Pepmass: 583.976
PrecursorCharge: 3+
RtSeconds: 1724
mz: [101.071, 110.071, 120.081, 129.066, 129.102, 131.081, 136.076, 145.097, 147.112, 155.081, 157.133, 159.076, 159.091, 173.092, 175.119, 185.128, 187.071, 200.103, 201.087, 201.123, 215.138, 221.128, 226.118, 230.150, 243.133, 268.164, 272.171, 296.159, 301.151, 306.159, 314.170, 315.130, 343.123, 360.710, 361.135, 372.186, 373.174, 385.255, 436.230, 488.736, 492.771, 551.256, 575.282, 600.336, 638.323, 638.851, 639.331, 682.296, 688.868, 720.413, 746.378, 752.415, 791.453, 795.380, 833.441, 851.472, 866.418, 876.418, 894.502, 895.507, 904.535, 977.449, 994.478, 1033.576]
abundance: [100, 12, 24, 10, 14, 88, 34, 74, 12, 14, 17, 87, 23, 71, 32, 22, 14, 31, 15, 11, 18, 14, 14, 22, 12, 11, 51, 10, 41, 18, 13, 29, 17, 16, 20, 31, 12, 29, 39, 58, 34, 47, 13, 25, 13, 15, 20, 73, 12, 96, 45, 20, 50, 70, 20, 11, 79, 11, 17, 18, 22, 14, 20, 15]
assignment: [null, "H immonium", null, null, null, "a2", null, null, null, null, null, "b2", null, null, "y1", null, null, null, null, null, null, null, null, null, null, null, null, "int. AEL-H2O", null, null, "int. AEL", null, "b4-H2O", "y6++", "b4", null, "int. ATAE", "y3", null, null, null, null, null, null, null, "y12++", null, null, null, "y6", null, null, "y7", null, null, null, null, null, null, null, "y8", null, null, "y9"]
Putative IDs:
- SASDIATAELAPTHPIR - confident
PTMs: none | Chemical formula: C75H124N22O26 | Explained intensity: 28% | Cleavages seen: 9 of 16 | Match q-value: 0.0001 | Precursor neutral mass: 1748.906 Da | Residues whose order the peaks leave open: S1-A2, S3-D4, A6-A8, P12-H14, P15-I16
Looks chimeric with: TAQALMDFNR/2 at m/z 583.78, with 173.092: b2, 301.151: b3, 372.186: b4, 436.230: y3, 551.256: y4, 682.296: y5, 795.380: y6, 866.418: y7, 994.478: y8

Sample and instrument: Taxon: Arabidopsis thaliana. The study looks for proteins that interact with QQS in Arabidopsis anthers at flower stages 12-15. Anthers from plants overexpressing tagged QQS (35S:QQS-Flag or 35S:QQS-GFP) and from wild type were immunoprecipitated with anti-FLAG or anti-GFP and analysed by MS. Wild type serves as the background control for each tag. Sample conditions: material: anthers; time: flower stage 12-15; genotype: wild type; extract: anti-FLAG immunoprecipitation. Digestion: trypsin. Acquired on LTQ with HCD.